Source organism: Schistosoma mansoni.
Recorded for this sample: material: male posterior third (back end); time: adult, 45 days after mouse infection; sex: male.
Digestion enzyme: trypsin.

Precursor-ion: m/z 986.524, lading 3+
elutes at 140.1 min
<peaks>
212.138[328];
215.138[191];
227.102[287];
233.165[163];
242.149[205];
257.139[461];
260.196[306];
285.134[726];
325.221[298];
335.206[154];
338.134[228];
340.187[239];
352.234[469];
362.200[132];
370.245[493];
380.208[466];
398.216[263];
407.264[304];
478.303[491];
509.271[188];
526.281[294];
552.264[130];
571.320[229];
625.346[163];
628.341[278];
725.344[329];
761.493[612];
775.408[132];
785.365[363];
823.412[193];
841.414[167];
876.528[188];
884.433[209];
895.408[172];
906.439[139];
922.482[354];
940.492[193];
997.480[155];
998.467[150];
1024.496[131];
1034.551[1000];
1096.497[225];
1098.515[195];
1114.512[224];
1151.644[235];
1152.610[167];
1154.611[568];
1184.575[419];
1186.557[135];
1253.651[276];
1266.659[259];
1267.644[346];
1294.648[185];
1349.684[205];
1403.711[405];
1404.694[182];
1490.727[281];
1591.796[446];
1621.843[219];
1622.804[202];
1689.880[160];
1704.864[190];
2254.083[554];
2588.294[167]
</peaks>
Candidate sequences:
1. KIQPELTTNEVITSHDSSTN[Deamidated]GLIAFIK	98%
PTMs: deamidation on N20 | Chemical formula: C130H213N33O45 | Theoretical neutral mass: 2956.5393 Da | Backbone bonds with an ion: 14 of 26 | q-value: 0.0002 | From protein: Glucose-6-phosphate isomerase (G4VPH5) | Residues: 515-541 | Observed mass: 2956.550 Da | Order taken from the database: K1-Q3, P4-E10, S17-T19, I26-K27
Assignments:
  761.493 y7
  1154.611 b10
  2254.083 b21
  370.245 b3
  478.303 y4
  352.234 b3-H2O
  1591.796 y15
  1403.711 y13
  1267.644 b24-NH3^2
  260.196 y2
  407.264 y3
  1490.727 y14
  1253.651 b11
  1266.659 y12
  340.187 internal PEL
  1151.644 y11
  1349.684 b25^2
  1704.864 y16
  876.528 y8
  1294.648 y24^2
  2588.294 y24